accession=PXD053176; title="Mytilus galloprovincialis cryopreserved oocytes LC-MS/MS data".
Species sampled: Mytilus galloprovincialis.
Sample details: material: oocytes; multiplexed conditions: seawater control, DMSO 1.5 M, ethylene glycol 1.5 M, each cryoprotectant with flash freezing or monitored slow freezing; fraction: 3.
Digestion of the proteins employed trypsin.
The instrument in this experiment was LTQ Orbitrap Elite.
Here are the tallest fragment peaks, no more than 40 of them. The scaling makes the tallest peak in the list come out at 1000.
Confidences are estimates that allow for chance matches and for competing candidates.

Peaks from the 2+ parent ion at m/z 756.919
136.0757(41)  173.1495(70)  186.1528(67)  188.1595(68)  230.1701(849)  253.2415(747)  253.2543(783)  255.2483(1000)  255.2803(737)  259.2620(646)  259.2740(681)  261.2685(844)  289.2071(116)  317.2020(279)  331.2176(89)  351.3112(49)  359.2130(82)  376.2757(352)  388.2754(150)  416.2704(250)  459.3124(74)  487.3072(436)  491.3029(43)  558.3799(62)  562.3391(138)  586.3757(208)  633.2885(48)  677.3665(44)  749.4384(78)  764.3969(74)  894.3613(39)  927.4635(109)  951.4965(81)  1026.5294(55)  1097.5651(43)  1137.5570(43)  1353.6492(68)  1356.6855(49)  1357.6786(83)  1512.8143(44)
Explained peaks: y1 +K[+229.1629] 376.28; y2 +D 491.30; y3 +A 562.34; y4 +D 677.37; y5 +S 764.40; y6 +Y 927.46; y7 +V 1026.53; y8 +A 1097.57; b1 +[+229.1629]-S 317.20; b2 +V 416.27; b3 +A 487.31; b4 +V 586.38; b5 +Y 749.44; b7 +SD 951.50; b9 +AD 1137.56; a1 289.21; a2 388.28; a3 459.31; a4 558.38; Y immonium 136.08; intact tag 230.17
Candidate peptides:
1. [+229.1629]-SVAVYSDADK[+229.1629] 99%
Modifications: a TMT 6/10/11-plex tag on the N-terminus and a TMT 6/10/11-plex tag on K10
Elemental formula: C61[13C]8H111N13[15N]2O22
Monoisotopic mass: 1511.8237 Da
Explained intensity: 36%
Cleavages seen: 9 of 9
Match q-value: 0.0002
Protein: 3-methylcrotonyl-CoA carboxylase alpha subunit (MGAL_10B020298, A0A8B6HQN1)
Residues: 66-75
Precursor neutral mass: 1511.823 Da